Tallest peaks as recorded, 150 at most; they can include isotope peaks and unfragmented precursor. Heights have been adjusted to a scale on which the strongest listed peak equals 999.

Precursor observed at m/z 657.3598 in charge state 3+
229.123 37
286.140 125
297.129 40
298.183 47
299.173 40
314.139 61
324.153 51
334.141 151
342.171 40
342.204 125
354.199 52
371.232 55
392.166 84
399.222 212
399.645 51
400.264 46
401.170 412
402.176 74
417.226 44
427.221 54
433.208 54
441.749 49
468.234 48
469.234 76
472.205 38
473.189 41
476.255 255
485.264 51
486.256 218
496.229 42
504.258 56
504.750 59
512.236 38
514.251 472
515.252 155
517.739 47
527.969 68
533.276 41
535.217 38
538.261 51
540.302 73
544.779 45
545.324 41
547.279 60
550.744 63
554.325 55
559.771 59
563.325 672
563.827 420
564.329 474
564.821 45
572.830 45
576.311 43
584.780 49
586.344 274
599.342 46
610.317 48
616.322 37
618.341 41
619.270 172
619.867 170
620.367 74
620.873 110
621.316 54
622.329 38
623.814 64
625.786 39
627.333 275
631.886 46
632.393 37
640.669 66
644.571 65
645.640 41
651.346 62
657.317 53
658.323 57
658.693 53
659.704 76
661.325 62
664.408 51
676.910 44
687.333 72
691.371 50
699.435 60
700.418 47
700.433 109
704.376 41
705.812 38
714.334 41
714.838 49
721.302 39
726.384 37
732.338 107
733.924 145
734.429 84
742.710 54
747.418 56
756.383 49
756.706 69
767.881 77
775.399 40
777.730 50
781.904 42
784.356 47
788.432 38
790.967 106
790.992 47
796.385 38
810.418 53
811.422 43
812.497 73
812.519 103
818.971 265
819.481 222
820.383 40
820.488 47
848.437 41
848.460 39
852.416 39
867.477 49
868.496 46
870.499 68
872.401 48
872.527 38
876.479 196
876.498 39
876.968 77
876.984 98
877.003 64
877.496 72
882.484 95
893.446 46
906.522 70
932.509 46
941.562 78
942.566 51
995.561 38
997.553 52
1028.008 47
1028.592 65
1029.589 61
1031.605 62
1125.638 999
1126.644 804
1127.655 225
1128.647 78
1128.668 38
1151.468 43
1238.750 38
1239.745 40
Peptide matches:
1. AFDGLDLIPSEILWRPK (99%)
Modifications: none; Mass error: -4.9 ppm; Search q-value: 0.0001; Observed mass: 1969.058 Da; Residues whose order the peaks leave open: A1-F2, G4-L5, R15-K17
Fragment annotation:
1125.638  y9+
1126.644  y9+ isotope
563.325  y9++
564.329  y9++ 2nd isotope
563.827  y9++ isotope
586.344  y4+
818.971  y14++
1127.655  y9+ 2nd isotope
399.222  int. GLDL
876.479  y15++
619.270  b6+
619.867  y10++
334.141  b3+
733.924  y12++
286.140  int. DGL
342.204  int. LDL
620.873  y10++ 2nd isotope
812.519  y6+
876.984  y15++ isotope
734.429  y12++ isotope
941.562  y7+
620.367  y10++ isotope
540.302  int. PSEIL
1028.592  y8+
1029.589  y8+ isotope
699.435  y5+
554.325  y9-H2O++
427.221  int. IPSE
433.208  int. FDGL
942.566  y7+ isotope
867.477  y15-H2O++
400.264  y3+
714.334  b7-H2O+
1239.745  y10+ isotope
1128.668  y9+ 3rd isotope
1238.750  y10+
726.384  int. PSEILW

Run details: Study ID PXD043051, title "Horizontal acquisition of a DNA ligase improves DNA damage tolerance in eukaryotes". This sample is of Adineta vaga origin. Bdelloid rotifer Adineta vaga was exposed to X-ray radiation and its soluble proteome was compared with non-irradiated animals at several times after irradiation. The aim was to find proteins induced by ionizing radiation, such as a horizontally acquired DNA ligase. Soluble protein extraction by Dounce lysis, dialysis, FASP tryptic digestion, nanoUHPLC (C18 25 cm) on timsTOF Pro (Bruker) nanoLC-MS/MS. The sample: material: whole animal soluble protein extract. Proteolytic enzyme: trypsin. Measured on timsTOF Pro.